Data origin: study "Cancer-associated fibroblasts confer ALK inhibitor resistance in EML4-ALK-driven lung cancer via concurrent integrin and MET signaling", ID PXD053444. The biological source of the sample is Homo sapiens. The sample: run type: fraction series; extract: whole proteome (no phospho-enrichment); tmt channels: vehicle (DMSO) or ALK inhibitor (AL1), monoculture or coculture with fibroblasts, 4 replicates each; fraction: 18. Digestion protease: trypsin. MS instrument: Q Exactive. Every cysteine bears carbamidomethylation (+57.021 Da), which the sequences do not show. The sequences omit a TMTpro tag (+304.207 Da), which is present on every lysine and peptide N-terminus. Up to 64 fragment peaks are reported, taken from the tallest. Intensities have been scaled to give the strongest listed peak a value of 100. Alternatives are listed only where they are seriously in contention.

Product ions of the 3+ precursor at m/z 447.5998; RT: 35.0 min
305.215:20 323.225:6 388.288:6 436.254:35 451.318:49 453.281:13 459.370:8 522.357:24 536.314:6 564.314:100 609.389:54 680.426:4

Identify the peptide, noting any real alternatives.
MQPASAK - very strong

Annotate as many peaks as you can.
451.318 y1+; 522.357 y2+; 609.389 y3+; 680.426 y4+; 436.254 b1+; 564.314 b2+; 536.314 a2+; 305.215 intact tag

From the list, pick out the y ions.
y1, y2, y3 and y4.

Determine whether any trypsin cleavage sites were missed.
Missed cleavages: none.

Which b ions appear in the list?
b1 and b2.

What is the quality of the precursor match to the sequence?
The m/z calculates to 447.5999, so the error is -0.2 ppm.